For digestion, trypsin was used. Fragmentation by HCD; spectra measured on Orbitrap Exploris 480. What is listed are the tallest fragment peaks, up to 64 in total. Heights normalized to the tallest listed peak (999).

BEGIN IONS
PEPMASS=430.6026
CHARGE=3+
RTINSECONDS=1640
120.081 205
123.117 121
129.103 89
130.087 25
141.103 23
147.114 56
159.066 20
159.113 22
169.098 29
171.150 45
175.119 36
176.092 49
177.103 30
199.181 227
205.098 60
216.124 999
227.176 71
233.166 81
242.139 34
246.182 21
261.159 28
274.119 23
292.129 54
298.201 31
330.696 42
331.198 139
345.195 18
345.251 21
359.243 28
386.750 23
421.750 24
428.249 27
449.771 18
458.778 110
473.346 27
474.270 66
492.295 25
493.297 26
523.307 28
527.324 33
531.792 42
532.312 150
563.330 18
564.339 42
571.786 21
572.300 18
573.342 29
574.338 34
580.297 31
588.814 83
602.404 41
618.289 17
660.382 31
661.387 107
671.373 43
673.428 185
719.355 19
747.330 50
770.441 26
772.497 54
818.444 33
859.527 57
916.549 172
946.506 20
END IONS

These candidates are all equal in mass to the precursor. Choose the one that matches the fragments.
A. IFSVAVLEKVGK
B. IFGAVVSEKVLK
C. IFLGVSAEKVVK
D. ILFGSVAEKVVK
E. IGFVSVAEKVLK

Result: D, ILFGSVAEKVVK. b and y ions matched: 5 for A, 2 for B, 9 for C, 12 for D and 1 for E.

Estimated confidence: confident, 99%
Marked peaks:
- immonium F, 120.081
- y1-H2O, 129.103
- y1-NH3, 130.087
- y1, 147.114
- a2, 199.181
- b2, 227.176
- y2, 246.182
- int FGS-H2O, 274.119
- int FGS, 292.129
- y3, 345.251
- y7 2+, 386.750
- y8-NH3 2+, 421.750
- int VAEK, 428.249
- y9-H2O 2+, 449.771
- y9 2+, 458.778
- y4, 473.346
- y10-H2O 2+, 523.307
- y10 2+, 532.312
- y6, 673.428
- y7, 772.497
- y8, 859.527
- y9, 916.549